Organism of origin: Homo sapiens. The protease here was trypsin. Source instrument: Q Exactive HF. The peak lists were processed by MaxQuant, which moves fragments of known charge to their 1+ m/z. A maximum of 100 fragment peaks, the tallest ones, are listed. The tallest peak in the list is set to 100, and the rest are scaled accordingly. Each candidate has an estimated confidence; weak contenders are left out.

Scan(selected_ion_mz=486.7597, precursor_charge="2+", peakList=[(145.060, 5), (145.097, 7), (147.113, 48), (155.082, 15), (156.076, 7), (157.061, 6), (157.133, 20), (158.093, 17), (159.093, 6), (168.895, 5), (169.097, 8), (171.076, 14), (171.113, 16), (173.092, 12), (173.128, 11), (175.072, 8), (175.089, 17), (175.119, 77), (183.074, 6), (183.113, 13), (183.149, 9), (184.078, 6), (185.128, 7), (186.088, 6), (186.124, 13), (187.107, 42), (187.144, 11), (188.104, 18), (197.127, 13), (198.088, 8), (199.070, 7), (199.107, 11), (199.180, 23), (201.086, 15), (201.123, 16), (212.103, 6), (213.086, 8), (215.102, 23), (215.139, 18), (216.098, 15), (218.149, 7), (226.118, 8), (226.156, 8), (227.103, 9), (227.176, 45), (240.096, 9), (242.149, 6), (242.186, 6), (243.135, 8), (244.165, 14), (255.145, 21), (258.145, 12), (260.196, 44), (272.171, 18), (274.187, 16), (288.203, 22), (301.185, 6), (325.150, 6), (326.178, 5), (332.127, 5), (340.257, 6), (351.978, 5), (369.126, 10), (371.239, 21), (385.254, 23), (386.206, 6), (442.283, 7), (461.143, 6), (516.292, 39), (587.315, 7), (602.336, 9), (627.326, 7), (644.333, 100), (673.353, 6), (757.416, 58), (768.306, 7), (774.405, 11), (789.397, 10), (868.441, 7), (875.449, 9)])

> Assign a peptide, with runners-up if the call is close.
NTLGSDLPR (confidence 99%)

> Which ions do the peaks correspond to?
m/z 158.09: y1-NH3
m/z 175.12: y1
m/z 188.10: a2
m/z 198.09: b2-H2O
m/z 199.07: b2-NH3
m/z 216.10: b2
m/z 255.15: y2-NH3
m/z 258.15: int. LGS
m/z 272.17: y2
m/z 301.19: a3
m/z 385.25: y3
m/z 386.21: b4
m/z 587.32: y5
m/z 644.33: y6
m/z 757.42: y7

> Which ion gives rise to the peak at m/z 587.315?
The ion observed at m/z 587.315 is y5. It represents the last 5 residues (SDLPR), charge 1+.

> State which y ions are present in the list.
y1, y2, y3, y5, y6 and y7.

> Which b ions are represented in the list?
b2 and b4.